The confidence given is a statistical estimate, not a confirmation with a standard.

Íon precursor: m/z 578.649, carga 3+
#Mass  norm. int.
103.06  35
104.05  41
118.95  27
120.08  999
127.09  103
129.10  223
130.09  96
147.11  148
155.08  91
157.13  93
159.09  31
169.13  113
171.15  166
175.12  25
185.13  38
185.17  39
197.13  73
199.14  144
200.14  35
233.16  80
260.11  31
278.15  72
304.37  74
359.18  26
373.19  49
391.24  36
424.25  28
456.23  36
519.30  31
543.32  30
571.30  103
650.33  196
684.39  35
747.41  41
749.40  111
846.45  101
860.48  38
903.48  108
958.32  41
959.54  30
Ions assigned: 120.08 -> immonium F; 129.10 -> y1-H2O; 650.33 -> y5; 147.11 -> y1; 169.13 -> internal PV-CO; 749.40 -> y6; 903.48 -> y8; 127.09 -> internal GP-CO; 571.30 -> b5; 846.45 -> y7; 130.09 -> y1-NH3; 157.13 -> a2; 155.08 -> internal GP; 197.13 -> internal PV; 278.15 -> y2; 373.19 -> internal MQL; 104.05 -> immonium M; 185.13 -> b2; 391.24 -> y3; 456.23 -> internal PVMQ; 684.39 -> b6; 200.14 -> internal AK; 519.30 -> y4; 260.11 -> internal MQ; 543.32 -> a5; 424.25 -> b4-H2O
Putative peptide: IAKEEIFGPVMQLMK [0.99]
Modified residues: none
Elemental formula: C79H132N18O21S2
Explained intensity: 79%
Bonds covered: 11 of 14
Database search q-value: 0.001
From protein: Aldehyde dehydrogenase domain-containing protein (PCOR1329_LOCUS41337, A0ABN9TRX3)
Precursor neutral mass: 1732.925 Da

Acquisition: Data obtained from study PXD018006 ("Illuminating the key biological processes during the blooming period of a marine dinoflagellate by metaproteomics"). Species of origin: Prorocentrum donghaiense. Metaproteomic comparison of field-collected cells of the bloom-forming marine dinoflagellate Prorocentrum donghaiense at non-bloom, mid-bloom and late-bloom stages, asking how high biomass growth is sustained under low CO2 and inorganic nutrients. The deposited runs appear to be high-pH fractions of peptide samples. The digest was prepared with trypsin. Spectra were acquired by HCD fragmentation; the instrument was Q Exactive HF.